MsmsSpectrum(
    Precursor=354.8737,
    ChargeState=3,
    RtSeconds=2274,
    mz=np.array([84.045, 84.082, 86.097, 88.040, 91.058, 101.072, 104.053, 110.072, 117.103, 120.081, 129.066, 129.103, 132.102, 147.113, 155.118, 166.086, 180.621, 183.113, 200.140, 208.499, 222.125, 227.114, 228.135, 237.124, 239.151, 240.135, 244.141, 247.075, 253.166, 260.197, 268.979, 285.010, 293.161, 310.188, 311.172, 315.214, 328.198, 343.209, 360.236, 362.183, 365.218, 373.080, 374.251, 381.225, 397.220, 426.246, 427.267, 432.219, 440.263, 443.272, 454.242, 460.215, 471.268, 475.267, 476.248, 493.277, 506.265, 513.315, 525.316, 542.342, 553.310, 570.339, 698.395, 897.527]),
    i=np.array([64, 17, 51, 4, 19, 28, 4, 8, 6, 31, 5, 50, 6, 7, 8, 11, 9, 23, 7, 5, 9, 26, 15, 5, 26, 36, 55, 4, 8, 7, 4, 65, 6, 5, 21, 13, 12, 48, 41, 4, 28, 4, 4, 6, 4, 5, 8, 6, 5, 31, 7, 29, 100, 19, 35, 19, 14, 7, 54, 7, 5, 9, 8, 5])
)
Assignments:
m/z 166.086: y1
m/z 237.124: y2
m/z 365.218: y3
m/z 183.113: y3(2+)
m/z 493.277: y4
m/z 244.141: b2
m/z 343.209: b3
m/z 471.268: b4
m/z 570.339: b5
m/z 698.395: b6
m/z 897.527: b8
m/z 475.267: y4-H2O
m/z 476.248: y4-NH3
m/z 227.114: b2-NH3
m/z 454.242: b4-NH3
m/z 553.310: b5-NH3
m/z 440.263: b8-H2O(2+)
m/z 315.214: a3
m/z 443.272: a4
m/z 542.342: a5
m/z 328.198: internal-QKA
m/z 427.267: internal-VQKA
m/z 84.045: Q-NH3 immonium
m/z 84.082: K-NH3 immonium
m/z 101.072: Q immonium
m/z 120.081: F immonium
Proposed peptide: SRVQVQKAF, firm, 99%
Mods: none; Chemical formula: C47H79N15O13; Calculated mass: 1061.5982 Da; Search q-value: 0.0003; Protein: Apolipoprotein L6 (APOL6, Q9BWW8); Location: 214-222; Taxon: Homo sapiens; Precursor neutral mass: 1061.599 Da

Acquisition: Sample organism: Homo sapiens. Frozen tumor tissue homogenized in CHAPS lysis buffer; MHC I complexes immunoprecipitated with W6/32 antibody beads, acid-eluted, peptides desalted on C18 stage tips; label-free nanoLC-MS/MS (C18, positive mode) on Q Exactive HF or Orbitrap Exploris 480. Sample details: material: lung tumor tissue; clinical group: non-small cell lung carcinoma; extract: MHC class I immunoprecipitation (W6/32), eluted peptides. The samples were not digested with a protease.